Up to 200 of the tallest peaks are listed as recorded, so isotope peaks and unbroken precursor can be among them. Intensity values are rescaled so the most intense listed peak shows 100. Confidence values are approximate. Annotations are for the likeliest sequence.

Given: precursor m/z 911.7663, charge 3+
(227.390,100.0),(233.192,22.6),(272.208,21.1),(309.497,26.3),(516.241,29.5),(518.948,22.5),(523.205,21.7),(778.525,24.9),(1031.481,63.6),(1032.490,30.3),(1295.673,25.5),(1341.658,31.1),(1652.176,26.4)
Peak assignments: y4 (516.241), y9 (1031.481), y12 (1341.658), y9 iso1 (1032.490)
Candidate: AGAEAANYPFATIDPNVGMVEVPDER (60%)

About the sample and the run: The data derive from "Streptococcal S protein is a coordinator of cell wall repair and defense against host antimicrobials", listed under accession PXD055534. The sample was prepared from Streptococcus pneumoniae D39. Conditions of this sample: strain: D39; material: cell lysate; medium: C+Y medium; time: exponential phase (OD600 0.2); extract: GFP-Trap pull-down. enzyme=trypsin. The instrument was Orbitrap Exploris 480.